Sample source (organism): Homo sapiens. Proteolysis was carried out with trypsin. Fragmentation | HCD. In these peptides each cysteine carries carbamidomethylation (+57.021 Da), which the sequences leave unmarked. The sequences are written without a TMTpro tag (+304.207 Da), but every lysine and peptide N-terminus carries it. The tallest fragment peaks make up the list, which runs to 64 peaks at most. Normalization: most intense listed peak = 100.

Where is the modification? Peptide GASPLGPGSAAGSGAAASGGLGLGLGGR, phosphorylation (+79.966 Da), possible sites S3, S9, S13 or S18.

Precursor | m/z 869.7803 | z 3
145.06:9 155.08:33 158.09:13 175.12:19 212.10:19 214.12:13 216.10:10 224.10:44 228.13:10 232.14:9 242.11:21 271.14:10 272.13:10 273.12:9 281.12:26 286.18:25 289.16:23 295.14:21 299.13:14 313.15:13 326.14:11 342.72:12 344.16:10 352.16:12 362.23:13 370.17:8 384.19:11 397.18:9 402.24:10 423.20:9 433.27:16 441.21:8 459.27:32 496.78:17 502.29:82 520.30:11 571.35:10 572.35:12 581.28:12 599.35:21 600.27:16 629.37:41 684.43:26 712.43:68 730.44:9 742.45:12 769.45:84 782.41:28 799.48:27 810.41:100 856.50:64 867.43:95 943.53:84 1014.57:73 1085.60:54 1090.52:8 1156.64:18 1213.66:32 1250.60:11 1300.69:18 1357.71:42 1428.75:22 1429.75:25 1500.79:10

Compatible with b3 at 600.27, b5 at 810.41 and b6 at 867.43: S3. Not compatible: S9. When tested against b5 at 810.41, b6 at 867.43 and y17 at 1357.71, the placement at S3 holds and the placement at S13 does not. Checked against b5 at 810.41, b6 at 867.43 and y11 at 943.53: S3 fits, no fit for S18. Modified at S3: GAS[+79.9663]PLGPGSAAGSGAAASGGLGLGLGGR.

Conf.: very strong
Assigned peaks:
| m/z | ion |
|---|---|
| 145.06 | internal GS |
| 155.08 | internal GP |
| 158.09 | y1-NH3 |
| 175.12 | y1 |
| 212.10 | internal GPG |
| 214.12 | internal AAA |
| 216.10 | internal GSA |
| 224.10 | internal PGS-H2O |
| 228.13 | internal GGL |
| 232.14 | y2 |
| 242.11 | internal PGS |
| 271.14 | internal GAAA |
| 272.13 | y3-NH3 |
| 273.12 | internal AGSG |
| 289.16 | y3 |
| 299.13 | internal GPGS |
| 313.15 | internal PGSA |
| 362.23 | b1 |
| 384.19 | internal PGSAA |
| 402.24 | y4 |
| 433.27 | b2 |
| 441.21 | internal PGSAAG |
| 459.27 | y5 |
| 502.29 | b3-H3PO4 |
| 572.35 | y6 |
| 599.35 | b4-H3PO4 |
| 600.27 | b3 |
| 629.37 | y7 |
| 712.43 | b5-H3PO4 |
| 742.45 | y8 |
| 769.45 | b6-H3PO4 |
| 782.41 | a5 |
| 799.48 | y9 |
| 810.41 | b5 |
| 856.50 | y10 |
| 867.43 | b6 |
| 943.53 | y11 |
| 1014.57 | y12 |
| 1085.60 | y13 |
| 1090.52 | b9-H2O |
| 1156.64 | y14 |
| 1213.66 | y15 |
| 1250.60 | b11 |
| 1300.69 | y16 |
| 1357.71 | y17 |
| 1428.75 | y18 |
| 1429.75 | y18 13C |